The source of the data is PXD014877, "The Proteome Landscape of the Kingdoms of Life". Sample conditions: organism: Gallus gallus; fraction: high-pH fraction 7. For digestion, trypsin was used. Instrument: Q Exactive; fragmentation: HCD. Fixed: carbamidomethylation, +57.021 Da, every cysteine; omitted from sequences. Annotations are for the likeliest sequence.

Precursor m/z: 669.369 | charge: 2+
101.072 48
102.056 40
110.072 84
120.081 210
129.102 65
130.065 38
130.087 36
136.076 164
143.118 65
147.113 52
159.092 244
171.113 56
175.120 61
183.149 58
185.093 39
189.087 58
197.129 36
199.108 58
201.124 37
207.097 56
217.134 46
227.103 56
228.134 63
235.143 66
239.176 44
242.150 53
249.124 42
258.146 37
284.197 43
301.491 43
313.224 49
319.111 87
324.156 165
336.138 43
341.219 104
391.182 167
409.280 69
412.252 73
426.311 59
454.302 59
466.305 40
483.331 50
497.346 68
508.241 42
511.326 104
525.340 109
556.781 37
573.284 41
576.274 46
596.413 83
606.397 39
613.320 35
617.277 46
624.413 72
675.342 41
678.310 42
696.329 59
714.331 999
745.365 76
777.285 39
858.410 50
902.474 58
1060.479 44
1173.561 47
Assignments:
  102.06 immonium E
  143.12 a2
  171.11 b2
  189.09 y2-H2O
  207.10 y2
  242.15 internal GLA
  284.20 b3
  313.22 a4
  324.16 internal PPE
  341.22 b4
  391.18 y4
  426.31 a5
  454.30 b5
  497.35 a6
  508.24 internal PPEPS
  525.34 b6
  596.41 a7
  606.40 b7-H2O
  617.28 y6
  624.41 b7
  714.33 y7
Best match: GLLGLAVPPEPSTS, 0.99
PTMs: none | Monoisotopic mass: 1336.7238 Da | Bonds covered: 9 of 13 | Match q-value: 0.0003 | Species: Gallus gallus | Neutral mass: 1336.723 Da | Residues whose order the peaks leave open: G1-L2, P9-E10, P11-S12, T13-S14